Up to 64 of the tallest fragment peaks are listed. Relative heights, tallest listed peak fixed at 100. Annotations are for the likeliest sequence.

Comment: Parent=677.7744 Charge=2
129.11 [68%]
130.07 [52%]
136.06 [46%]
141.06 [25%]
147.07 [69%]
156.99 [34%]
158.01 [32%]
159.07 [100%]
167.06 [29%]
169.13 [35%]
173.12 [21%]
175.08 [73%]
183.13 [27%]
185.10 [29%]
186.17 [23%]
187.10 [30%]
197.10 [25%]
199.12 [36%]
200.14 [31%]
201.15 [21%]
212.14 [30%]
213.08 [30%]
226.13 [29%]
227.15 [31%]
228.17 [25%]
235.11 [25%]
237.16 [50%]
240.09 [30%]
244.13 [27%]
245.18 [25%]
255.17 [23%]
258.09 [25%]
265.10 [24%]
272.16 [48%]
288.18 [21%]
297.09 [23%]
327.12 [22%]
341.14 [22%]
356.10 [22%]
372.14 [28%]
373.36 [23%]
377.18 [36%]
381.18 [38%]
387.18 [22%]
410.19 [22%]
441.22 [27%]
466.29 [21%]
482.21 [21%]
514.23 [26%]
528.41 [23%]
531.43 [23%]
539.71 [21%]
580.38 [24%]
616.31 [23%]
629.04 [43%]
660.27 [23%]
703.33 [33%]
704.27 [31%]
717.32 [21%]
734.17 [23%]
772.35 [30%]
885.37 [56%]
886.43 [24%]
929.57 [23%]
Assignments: {"175.08": "y1 +R", "377.18": "y3 +SD", "703.33": "y6 +PND", "372.14": "b3 +NAW", "772.35": "y7-H3PO4", "885.37": "y8-H3PO4", "169.13": "b2-NH3", "629.04": "p-H3PO4^2", "159.07": "imm(W)", "886.43": "y8-H3PO4 M+1"}
Suggested sequence: NAWLS(ph)PNDSDR - near certain
Molecular formula: C53H80N17O23P; Precursor mass error: -0.6 ppm; Bond coverage: 4 of 10; Protein match: Protein unc-13 homolog C (Unc13c, Q8K0T7); Residues: 442-452; Species: Mus musculus; Precursor neutral mass: 1353.534 Da; Order taken from the database: N1-W3, L4-S5, P6-D8, S9-D10

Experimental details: Sampled organism(s): Mus musculus. Instrument: Orbitrap Fusion Lumos. Fragment m/z values are accurate only to about 0.5.